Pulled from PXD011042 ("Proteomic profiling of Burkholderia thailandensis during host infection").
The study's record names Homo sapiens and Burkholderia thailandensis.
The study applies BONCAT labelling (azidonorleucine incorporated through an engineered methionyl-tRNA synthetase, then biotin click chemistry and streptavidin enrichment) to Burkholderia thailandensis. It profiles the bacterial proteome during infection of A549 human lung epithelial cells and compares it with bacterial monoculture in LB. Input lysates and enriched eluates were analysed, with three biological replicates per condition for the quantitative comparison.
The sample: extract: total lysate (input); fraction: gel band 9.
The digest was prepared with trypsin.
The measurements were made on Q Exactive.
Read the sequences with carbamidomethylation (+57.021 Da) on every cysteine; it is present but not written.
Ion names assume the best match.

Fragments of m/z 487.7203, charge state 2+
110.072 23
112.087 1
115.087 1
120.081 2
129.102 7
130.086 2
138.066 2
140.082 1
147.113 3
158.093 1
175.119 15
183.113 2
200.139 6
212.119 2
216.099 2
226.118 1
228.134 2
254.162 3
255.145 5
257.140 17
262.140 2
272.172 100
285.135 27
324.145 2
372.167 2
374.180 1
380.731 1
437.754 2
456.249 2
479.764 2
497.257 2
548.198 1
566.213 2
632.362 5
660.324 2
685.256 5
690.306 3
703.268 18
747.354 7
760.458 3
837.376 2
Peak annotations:
  175.119 y1
  272.172 y2
  690.306 y6
  837.376 y7
  285.135 b2
  372.167 b3
  703.268 b6
  158.093 y1-NH3
  254.162 y2-H2O
  255.145 y2-NH3
  685.256 b6-H2O
  257.140 a2
  110.072 imm(H)
  112.087 imm(R-NH3)
  120.081 imm(F)
Match: HFSDTDPR - 0.98
Error: +0.7 ppm | Intensity explained: 77% | Bonds covered: 5 of 7 | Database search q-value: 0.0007 | Protein match: 2-C-methyl-D-erythritol 2,4-cyclodiphosphate synthase (ispF, Q2SWT5) | Species: Burkholderia thailandensis | Residues the ladder does not order: D4-D6